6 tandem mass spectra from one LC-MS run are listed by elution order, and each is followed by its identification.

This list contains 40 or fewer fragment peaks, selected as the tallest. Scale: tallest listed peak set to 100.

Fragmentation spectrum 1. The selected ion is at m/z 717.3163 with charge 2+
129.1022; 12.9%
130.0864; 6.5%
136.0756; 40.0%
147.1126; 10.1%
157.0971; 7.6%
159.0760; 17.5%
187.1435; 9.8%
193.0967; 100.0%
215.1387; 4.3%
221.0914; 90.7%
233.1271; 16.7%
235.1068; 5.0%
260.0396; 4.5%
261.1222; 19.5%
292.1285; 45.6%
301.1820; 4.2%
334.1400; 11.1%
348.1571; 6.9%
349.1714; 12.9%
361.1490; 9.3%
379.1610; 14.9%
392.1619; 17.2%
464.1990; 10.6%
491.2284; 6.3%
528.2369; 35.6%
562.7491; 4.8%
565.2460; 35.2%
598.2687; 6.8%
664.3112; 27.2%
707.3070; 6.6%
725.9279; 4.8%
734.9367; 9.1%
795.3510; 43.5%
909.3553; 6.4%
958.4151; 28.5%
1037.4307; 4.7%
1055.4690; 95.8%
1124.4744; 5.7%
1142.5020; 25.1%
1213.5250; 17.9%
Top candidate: GYASPYMVTDSDK 0.99
Precursor error: +0.0 ppm | Intensity explained: 89%
Peak labels:
- y1, 147.1126
- y3, 349.1714
- y4, 464.1990
- y5, 565.2460
- y6, 664.3112
- y7, 795.3510
- y8, 958.4151
- y9, 1055.4690
- y9 2+, 528.2369
- y10, 1142.5020
- b2, 221.0914
- b3, 292.1285
- b4, 379.1610
- y1-H2O, 129.1022
- y1-NH3, 130.0864
- y10-H2O 2+, 562.7491
- y11-H2O 2+, 598.2687
- b4-H2O, 361.1490
- a2, 193.0967
- AS internal, 159.0760
- PY-CO internal, 233.1271
- YA internal, 235.1068
- PY internal, 261.1222
- SPY internal, 348.1571
- PYM internal, 392.1619
- PYMV internal, 491.2284
- PYMVTD internal, 707.3070
- Imm-Y, 136.0756

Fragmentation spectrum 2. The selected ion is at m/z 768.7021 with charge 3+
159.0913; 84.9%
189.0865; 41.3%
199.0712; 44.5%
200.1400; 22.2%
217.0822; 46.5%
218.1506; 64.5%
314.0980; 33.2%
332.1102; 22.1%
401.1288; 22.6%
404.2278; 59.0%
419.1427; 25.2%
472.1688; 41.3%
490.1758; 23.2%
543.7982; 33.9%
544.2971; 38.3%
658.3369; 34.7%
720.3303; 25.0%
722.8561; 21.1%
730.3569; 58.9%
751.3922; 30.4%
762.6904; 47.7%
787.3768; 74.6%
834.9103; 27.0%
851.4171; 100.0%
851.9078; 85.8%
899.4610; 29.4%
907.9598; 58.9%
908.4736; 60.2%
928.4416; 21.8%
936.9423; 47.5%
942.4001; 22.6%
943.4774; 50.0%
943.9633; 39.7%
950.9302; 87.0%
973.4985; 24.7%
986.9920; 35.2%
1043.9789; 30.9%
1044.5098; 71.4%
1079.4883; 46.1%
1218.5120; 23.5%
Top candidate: DTDSALKENEDIFREHWAK 0.99
Precursor error: +1.1 ppm | Intensity explained: 80%
Peak labels:
- y2, 218.1506
- y3, 404.2278
- y7, 973.4985
- y8 2+, 543.7982
- y11 2+, 722.8561
- y12 2+, 787.3768
- y13 2+, 851.4171
- y14 2+, 907.9598
- y15 2+, 943.4774
- y16 2+, 986.9920
- y16 3+, 658.3369
- y17 2+, 1044.5098
- y18 3+, 730.3569
- b2, 217.0822
- b3, 332.1102
- b4, 419.1427
- b5, 490.1758
- b11, 1218.5120
- b16 2+, 950.9302
- b17 2+, 1043.9789
- b18 2+, 1079.4883
- y2-H2O, 200.1400
- y14-NH3 2+, 899.4610
- b2-H2O, 199.0712
- b3-H2O, 314.0980
- b4-H2O, 401.1288
- b5-H2O, 472.1688
- a2, 189.0865
- precursor-H2O 3+, 762.6904
- Imm-W, 159.0913
- y8 2+ isotope, 544.2971

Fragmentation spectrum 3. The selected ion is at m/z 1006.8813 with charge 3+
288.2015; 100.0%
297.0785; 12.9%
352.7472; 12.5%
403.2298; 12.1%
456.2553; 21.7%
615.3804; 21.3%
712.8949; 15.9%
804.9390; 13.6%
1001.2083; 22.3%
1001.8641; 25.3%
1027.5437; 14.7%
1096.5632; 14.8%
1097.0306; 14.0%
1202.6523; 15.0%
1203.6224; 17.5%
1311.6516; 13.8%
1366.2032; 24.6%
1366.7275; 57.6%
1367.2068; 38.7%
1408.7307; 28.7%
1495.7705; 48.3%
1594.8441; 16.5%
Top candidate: RLADSLNKEGVQLVSGGTDNHLVLVDLR 0.90
Precursor error: -1.2 ppm | Intensity explained: 74%
Peak labels:
- y2, 288.2015
- y3, 403.2298
- y5, 615.3804
- y13, 1408.7307
- y14, 1495.7705
- y15, 1594.8441
- b4, 456.2553
- b9, 1027.5437
- b13 2+, 712.8949
- b21 2+, 1096.5632
- b23 2+, 1202.6523
- b26 2+, 1366.2032
- y26-NH3 2+, 1366.7275
- precursor-NH3 3+, 1001.2083

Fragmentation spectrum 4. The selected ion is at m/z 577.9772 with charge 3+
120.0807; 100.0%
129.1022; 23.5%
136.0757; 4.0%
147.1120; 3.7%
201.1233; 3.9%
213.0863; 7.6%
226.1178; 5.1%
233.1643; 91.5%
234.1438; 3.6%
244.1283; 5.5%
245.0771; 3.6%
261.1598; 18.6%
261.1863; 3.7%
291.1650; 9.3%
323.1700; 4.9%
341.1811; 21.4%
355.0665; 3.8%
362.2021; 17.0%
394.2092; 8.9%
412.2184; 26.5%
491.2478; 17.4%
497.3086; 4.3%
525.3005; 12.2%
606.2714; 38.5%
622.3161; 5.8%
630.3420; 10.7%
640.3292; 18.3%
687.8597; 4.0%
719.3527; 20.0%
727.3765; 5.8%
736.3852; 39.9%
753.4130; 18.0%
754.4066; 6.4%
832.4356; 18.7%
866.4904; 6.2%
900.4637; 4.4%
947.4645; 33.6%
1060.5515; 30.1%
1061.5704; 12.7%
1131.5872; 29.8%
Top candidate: FLPDKAIDLIDEAGSK 0.99
Precursor error: +0.4 ppm | Intensity explained: 87%
Peak labels:
- y1, 147.1120
- y2, 234.1438
- y3, 291.1650
- y4, 362.2021
- y5, 491.2478
- y6, 606.2714
- y7, 719.3527
- y8, 832.4356
- y9, 947.4645
- y10, 1060.5515
- y11, 1131.5872
- y12 2+, 630.3420
- y13 2+, 687.8597
- y14 2+, 736.3852
- b2, 261.1598
- y1-H2O, 129.1022
- y14-H2O 2+, 727.3765
- a2, 233.1643
- PD internal, 213.0863
- DK internal, 244.1283
- DE internal, 245.0771
- PDK internal, 341.1811
- PDKA internal, 412.2184
- PDKAI internal, 525.3005
- PDKAID internal, 640.3292
- Imm-F, 120.0807

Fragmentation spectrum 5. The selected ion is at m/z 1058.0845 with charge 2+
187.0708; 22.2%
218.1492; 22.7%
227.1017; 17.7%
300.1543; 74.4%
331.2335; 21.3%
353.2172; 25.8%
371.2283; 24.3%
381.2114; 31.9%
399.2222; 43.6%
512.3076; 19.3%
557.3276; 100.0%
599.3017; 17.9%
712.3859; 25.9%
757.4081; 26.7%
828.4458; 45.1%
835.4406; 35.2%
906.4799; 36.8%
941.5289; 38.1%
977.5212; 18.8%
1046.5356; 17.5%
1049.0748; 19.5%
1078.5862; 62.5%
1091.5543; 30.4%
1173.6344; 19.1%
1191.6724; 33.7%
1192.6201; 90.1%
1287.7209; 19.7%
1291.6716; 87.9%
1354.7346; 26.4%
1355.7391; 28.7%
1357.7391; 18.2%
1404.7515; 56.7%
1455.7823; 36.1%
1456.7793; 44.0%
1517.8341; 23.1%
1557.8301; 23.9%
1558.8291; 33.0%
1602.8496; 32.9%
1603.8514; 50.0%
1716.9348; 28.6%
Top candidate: EGLVLFTYLHLAAEPELAK selected as M+1 0.90
Intensity explained: 64%
Peak labels:
- y2, 218.1492
- y3, 331.2335
- y5, 557.3276
- y7, 757.4081
- y8, 828.4458
- y9, 941.5289
- y10, 1078.5862
- y11, 1191.6724
- y12, 1354.7346
- y13, 1455.7823
- y14, 1602.8496
- b2, 187.0708
- b3, 300.1543
- b4, 399.2222
- b5, 512.3076
- b10, 1173.6344
- b12, 1357.7391
- b14, 1557.8301
- b4-H2O, 381.2114
- a4, 371.2283
- precursor-NH3 2+, 1049.0748
- EP internal, 227.1017
- y12 isotope, 1355.7391
- y13 isotope, 1456.7793
- b14 isotope, 1558.8291
- y14 isotope, 1603.8514

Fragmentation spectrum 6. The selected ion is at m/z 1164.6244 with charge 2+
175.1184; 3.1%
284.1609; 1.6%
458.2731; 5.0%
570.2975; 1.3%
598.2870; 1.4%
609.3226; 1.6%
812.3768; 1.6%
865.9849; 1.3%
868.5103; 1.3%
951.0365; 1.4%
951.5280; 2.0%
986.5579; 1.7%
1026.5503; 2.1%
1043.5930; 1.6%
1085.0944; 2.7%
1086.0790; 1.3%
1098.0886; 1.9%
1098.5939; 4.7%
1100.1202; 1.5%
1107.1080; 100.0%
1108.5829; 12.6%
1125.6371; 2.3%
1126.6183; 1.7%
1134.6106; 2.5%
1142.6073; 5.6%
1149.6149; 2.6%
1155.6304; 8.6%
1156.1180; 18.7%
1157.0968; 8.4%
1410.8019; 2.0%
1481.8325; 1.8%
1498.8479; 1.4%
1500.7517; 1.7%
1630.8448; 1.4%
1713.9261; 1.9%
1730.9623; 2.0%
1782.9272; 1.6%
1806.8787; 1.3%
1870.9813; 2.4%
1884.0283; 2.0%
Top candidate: DGPSAGITMATALVSALTGRPVSR 0.90
Precursor error: +3.2 ppm | Intensity explained: 74%
Peak labels:
- y1, 175.1184
- y4, 458.2731
- y10, 1043.5930
- y17, 1730.9623
- y17 2+, 865.9849
- y19 2+, 951.0365
- y20 2+, 986.5579
- y23 2+, 1107.1080
- b7, 598.2870
- b20, 1870.9813
- y8-NH3, 868.5103
- y11-NH3, 1125.6371
- y14-NH3, 1410.8019
- y15-NH3, 1481.8325
- y17-NH3, 1713.9261
- y19-NH3, 1884.0283
- y23-NH3 2+, 1098.5939
- precursor-H2O 2+, 1155.6304
- precursor-NH3 2+, 1156.1180
- PVS internal, 284.1609

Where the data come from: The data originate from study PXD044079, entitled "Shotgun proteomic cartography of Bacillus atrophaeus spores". Origin (species): Bacillus atrophaeus ATCC 9372. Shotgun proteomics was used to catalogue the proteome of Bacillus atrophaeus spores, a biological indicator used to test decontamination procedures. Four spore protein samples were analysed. Conditions of this sample: strain: ATCC 9372; material: spores; extract: SDS-PAGE single band, trypsin digest. For digestion, trypsin was used. Instrument of acquisition: Q Exactive HF.